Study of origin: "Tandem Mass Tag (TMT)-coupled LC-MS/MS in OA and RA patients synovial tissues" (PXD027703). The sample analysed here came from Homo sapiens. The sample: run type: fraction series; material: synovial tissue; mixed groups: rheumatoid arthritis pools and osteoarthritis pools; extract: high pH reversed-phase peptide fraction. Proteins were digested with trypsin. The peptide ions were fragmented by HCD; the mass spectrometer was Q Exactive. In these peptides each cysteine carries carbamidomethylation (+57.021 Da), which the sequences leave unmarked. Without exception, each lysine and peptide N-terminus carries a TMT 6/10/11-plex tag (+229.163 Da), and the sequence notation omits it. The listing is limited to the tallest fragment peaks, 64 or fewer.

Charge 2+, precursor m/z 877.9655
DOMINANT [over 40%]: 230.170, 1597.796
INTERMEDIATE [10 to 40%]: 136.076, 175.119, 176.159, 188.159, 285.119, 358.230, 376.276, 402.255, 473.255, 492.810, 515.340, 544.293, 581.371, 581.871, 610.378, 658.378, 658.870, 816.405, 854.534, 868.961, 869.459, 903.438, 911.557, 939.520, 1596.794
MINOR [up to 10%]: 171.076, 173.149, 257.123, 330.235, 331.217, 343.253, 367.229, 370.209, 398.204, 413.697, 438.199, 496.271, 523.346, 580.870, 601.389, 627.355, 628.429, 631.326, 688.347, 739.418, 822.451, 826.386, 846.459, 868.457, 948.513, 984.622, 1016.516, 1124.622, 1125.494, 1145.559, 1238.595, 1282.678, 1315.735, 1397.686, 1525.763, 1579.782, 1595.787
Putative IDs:
1. QDASGQSLESFK (0.99)
Modifications: only the fixed ones
Formula: C70[13C]8H125N17[15N]2O26
Calculated monoisotopic mass: 1753.9252 Da
Error: -5.0 ppm
Explained intensity: 41%
Backbone bonds with an ion: 11 of 11
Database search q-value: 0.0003
Protein match: Myosin-binding protein C, fast-type (MYBPC2, Q14324)
Location: 158-169
Stretches of unproven order: none
Explained peaks: 376.276 (y1 +K); 523.346 (y2 +F); 610.378 (y3 +S); 739.418 (y4 +E); 939.520 (y6 +SL); 1124.622 (y8 +GQ); 1282.678 (y10 +AS); 358.230 (b1 +Q); 473.255 (b2 +D); 544.293 (b3 +A); 631.326 (b4 +S); 688.347 (b5 +G); 816.405 (b6 +Q); 903.438 (b7 +S); 1016.516 (b8 +L); 1145.559 (b9 +E); 330.235 (a1); 868.961 (precursor-H2O++); 869.459 (precursor-NH3++); 230.170 (cleaved tag)